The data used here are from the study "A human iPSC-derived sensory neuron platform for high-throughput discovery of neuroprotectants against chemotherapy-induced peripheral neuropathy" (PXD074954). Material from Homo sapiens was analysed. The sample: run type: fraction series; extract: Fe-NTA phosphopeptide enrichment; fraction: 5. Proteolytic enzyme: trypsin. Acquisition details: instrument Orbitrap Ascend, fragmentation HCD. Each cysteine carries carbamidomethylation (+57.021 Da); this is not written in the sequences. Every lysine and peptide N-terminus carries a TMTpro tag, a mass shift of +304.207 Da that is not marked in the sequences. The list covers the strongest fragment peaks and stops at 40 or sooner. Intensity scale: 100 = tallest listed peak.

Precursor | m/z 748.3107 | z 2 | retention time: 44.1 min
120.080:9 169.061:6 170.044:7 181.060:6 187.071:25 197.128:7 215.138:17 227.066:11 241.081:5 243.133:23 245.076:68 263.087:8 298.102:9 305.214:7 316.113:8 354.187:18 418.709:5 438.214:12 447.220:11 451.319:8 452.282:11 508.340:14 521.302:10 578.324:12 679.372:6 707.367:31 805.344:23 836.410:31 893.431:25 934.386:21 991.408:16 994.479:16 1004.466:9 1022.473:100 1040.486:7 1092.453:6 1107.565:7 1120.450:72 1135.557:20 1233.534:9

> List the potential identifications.
* FS[+79.9663]GEEGEIED	99%

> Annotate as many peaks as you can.
263.087 is y2+, 452.282 is b1+, 805.344 is b4+, 934.386 is b5+, 991.408 is b6+, 1120.450 is b7+, 1233.534 is b8+, 245.076 is y2-H2O+, 521.302 is b2-H3PO4+, 578.324 is b3-H3PO4+, 707.367 is b4-H3PO4+, 836.410 is b5-H3PO4+, 893.431 is b6-H3PO4+, 1022.473 is b7-H3PO4+, 1135.557 is b8-H3PO4+, 1092.453 is a7+, 169.061 is internal GE-H2O, 187.071 is internal GE, 215.138 is internal EI-CO, 243.133 is internal EI, 298.102 is internal GEE-H2O, 316.113 is internal GEE, 120.080 is immonium F, 305.214 is intact tag

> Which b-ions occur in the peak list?
b1, b4, b5, b6, b7 and b8.

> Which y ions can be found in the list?
y2.